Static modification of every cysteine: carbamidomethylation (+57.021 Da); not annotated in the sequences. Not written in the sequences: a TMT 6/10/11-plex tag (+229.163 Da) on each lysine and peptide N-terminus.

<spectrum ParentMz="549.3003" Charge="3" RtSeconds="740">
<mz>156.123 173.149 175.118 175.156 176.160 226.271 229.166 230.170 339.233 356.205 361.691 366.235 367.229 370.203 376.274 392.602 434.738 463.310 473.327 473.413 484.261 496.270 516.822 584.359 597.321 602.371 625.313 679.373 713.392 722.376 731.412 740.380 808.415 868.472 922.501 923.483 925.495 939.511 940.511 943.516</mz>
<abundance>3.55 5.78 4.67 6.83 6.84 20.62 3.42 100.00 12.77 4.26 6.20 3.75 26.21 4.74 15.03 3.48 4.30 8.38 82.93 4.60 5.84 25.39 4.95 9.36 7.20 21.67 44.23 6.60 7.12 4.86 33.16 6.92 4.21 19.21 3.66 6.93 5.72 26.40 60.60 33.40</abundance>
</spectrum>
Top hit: RHSEVETDSK
Posterior probability: 90%
Close rivals: -
Modified residues: only the fixed ones
Elemental formula: C63[13C]8H118N18[15N]2O24
Monoisotopic mass: 1644.8837 Da
Mass error: -2.8 ppm
Matched intensity: 23%
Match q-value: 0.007
Organism: Homo sapiens
Precursor neutral mass: 1644.879 Da
Order not fixed by the main ion series: R1-E4, T7-D8
Identified fragments: 230.170 (cleaved tag), 376.274 (y_1), 463.310 (y_2), 679.373 (y_4), 361.691 (b_4-NH3^2), 484.261 (b_6^2), 722.376 (b_4-NH3), 370.203 (b_4^2), 808.415 (y_5)

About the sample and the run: The sample under study is from Homo sapiens. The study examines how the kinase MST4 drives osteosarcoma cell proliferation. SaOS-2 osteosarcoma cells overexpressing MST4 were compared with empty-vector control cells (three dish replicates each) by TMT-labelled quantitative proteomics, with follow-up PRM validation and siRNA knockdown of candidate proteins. Proteolysis was carried out with trypsin. The instrument was Orbitrap Fusion, and the fragmentation method was HCD.